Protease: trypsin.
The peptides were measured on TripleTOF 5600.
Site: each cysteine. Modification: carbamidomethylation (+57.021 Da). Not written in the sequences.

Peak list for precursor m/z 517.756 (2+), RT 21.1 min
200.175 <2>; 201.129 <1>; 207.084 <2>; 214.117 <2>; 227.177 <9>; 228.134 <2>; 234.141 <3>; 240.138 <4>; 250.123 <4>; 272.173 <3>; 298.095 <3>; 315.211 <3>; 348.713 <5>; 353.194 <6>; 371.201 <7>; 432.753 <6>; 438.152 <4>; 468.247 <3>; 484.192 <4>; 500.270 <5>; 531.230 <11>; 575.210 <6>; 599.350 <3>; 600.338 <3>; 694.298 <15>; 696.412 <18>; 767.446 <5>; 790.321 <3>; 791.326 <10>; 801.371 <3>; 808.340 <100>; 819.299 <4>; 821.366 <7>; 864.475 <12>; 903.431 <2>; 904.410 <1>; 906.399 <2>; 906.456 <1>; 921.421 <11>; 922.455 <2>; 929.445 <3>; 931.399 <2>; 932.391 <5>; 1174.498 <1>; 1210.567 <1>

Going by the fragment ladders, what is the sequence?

The precursor at m/z 517.756 with charge 2+ has a neutral mass of 1033.497 Da.

y series (read from the C-terminus; start 19.018, water plus a proton):
y2 234.141: +215.123 = a gap, perhaps K + S
y3 371.201: +137.060 = H
y4 531.230: +160.029 = C(+57.02)
y5 694.298: +163.068 = Y
y6 808.340: +114.042 = N
y7 921.421: +113.081 = L/I
Whole peptide (MH+) minus the last y ion: 113.08 = L/I

b ladder (N-terminus first), start = proton (1.007):
b2 227.177: +226.170 = possibly L/I + L/I
b 801.371: +574.194 = an open gap
How far from the last b ion to MH+ minus water? 215.12 = a gap, perhaps K + S

Partial sequence: LLNYCH[gap 215.123]. Mass does not tell L from I, so L stands for either.

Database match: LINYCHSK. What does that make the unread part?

- SK: calculated 215.127, observed 215.123
Whole peptide: calculated 1033.502 Da, measured 1033.497.

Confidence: very high
Assigned peaks: 808.340 y6 | 694.298 y5 | 921.421 y7 | 531.230 y4 | 791.326 y6-NH3 | 227.177 b2 | 371.201 y3 | 353.194 y3-H2O | 790.321 y6-H2O | 298.095 int. CH | 234.141 y2 | 801.371 b6 | 228.134 int. IN | 903.431 y7-H2O | 904.410 y7-NH3